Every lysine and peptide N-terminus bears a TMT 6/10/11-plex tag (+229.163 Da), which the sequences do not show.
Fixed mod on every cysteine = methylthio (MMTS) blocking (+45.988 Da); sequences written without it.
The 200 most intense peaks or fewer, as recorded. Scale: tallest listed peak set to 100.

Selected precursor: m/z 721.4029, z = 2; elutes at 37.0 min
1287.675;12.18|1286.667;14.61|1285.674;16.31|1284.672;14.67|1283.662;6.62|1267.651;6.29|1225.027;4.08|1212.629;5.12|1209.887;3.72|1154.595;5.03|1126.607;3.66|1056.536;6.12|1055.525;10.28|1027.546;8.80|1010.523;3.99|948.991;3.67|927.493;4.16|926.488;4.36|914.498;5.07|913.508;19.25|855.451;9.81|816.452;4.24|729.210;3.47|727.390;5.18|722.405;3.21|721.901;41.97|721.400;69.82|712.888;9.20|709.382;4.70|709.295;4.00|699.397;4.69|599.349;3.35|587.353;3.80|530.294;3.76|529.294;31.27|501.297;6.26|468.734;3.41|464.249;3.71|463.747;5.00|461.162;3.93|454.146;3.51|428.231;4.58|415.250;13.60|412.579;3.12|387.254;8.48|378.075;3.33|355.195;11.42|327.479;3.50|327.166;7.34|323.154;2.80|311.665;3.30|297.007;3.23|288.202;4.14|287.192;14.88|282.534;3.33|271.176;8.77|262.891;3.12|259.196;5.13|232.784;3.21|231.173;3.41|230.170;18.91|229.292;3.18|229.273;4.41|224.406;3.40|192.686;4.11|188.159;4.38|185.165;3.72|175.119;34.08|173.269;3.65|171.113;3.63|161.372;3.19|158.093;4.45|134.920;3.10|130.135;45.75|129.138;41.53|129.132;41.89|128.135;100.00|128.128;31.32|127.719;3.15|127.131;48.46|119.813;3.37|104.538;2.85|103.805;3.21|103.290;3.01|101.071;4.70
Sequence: GQNPTQAEVLR, 99%
Modified residues: only the fixed ones
Calculated monoisotopic mass: 1440.7888 Da
Error: +1.7 ppm
Explained intensity: 76%
Bonds covered: 10 of 10
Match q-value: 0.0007
Taxon: Oryctolagus cuniculus
Stretches of unproven order: none
Ions assigned:
ion	m/z
reporter	128.14
p 2+	721.40
reporter	127.13
reporter	130.14
p 2+ isotope	721.90
reporter	129.13
reporter	129.14
y1	175.12
reporter	128.13
b3	529.29
y8	913.51
tag ion	230.17
b1	287.19
b2	415.25
b8	1055.53
b6	855.45
p-NH3 2+	712.89
y9	1027.55
y2-NH3	271.18
a2	387.25
internal PTQ	327.17
a3	501.30
b8 isotope	1056.54
b5	727.39
a1	259.20
b9	1154.60
b5-H2O	709.38
imm. Q	101.07
a5	699.40
y1-NH3	158.09
b7	926.49
y7	816.45
b7 isotope	927.49
y2	288.20
y9-NH3	1010.52
y5	587.35
b3 isotope	530.29
a9	1126.61
tag ion isotope	231.17
p 2+ 2nd isotope	722.41

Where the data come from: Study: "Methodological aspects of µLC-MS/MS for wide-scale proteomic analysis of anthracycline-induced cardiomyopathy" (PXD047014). organism=Oryctolagus cuniculus. The peptides come from proteins digested with trypsin. MS/MS on Q Exactive, fragmentation by HCD.